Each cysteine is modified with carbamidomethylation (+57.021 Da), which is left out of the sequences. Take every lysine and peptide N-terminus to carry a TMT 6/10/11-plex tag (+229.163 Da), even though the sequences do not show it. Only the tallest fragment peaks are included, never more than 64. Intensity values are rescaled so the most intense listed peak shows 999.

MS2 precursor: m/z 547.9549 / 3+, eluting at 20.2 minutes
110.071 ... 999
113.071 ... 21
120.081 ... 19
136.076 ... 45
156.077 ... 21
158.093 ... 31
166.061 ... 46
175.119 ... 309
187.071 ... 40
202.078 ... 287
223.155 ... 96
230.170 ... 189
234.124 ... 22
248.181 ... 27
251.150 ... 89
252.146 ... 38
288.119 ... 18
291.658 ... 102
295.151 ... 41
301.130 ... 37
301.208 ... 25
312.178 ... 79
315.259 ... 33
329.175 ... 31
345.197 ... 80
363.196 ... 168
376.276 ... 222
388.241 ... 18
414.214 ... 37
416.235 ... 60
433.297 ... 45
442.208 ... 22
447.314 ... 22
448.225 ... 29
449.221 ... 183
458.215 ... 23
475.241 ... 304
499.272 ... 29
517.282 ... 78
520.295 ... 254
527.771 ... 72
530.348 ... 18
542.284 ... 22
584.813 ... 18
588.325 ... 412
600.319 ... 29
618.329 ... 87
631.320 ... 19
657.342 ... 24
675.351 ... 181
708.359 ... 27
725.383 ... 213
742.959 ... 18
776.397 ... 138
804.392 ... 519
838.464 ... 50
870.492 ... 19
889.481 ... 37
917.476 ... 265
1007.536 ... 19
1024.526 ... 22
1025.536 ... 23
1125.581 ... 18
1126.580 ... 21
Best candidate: DATTGELHLYHR
Certainty: secure
Close rivals: none
Mods: only the fixed ones
Chemical formula: C69[13C]4H113N20[15N]O22
Calculated monoisotopic mass: 1640.8474 Da
Mass error: -2.7 ppm
Matched intensity: 76%
Cleavages seen: 11 of 11
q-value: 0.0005
Order not fixed by the main ion series: none
Interpreted peaks: H immonium = 110.071; b6 = 804.392; y4 = 588.325; y1 = 175.119; y3 = 475.241; b7 = 917.476; y5 = 725.383; tag ion = 230.170; b5 = 675.351; y5²⁺ = 363.196; a6 = 776.397; int. LH-CO = 223.155; int. LH = 251.150; b4 = 618.329; b1 = 345.197; y2 = 312.178; b3 = 517.282; b8²⁺ = 527.771; b2 = 416.235; y6 = 838.464; Y immonium = 136.076; y2-NH3 = 295.151; int. GE = 187.071; int. HLY = 414.214; a7 = 889.481; int. YH = 301.130; y1-NH3 = 158.093; b3-H2O = 499.272; b4-H2O = 600.319; y5-NH3 = 708.359; b5-H2O = 657.342; y8+i = 1025.536; y3-NH3 = 458.215; parent-NH3³⁺ = 542.284; y8 = 1024.526; y9+i = 1126.580; y9 = 1125.581; int. TGE = 288.119; a2 = 388.241

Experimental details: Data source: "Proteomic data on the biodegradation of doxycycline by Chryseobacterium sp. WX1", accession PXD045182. Species sampled: Chryseobacterium sp. P567. Sample details: strain: WX1; material: cells; time: 24 h; medium: doxycycline degradation medium. Enzymatic digestion was performed using trypsin. Setup: Orbitrap Exploris 480, HCD.